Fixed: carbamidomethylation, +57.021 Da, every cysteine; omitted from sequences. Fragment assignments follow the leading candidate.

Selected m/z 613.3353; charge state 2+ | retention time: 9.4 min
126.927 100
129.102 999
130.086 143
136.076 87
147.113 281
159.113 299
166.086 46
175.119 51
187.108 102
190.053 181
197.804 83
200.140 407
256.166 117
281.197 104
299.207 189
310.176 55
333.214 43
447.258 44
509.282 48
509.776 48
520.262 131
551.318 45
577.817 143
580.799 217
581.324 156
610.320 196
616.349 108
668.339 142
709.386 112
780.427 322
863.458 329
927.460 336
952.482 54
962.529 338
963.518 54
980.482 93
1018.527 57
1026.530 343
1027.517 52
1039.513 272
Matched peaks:
147.113 → y1
333.214 → y3
447.258 → y4
610.320 → y5
709.386 → y6
780.427 → y7
927.460 → y8
1026.530 → y9
577.817 → y10^2
200.140 → b2
299.207 → b3
616.349 → b6
980.482 → b9
129.102 → y1-18
130.086 → y1-17
863.458 → y8-64
962.529 → y9-64
281.197 → b3-18
159.113 → int SV-28
187.108 → int SV
136.076 → Y immonium
Candidate peptides:
1) AKVM(+15.99)AVYNSVK, probability 0.99
Precursor error: +2.0 ppm; Matched intensity: 72%; Backbone bonds with an ion: 10 of 10; Precursor neutral mass: 1224.656 Da

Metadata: The proteins were cleaved with trypsin. Precursor fragmentation: HCD.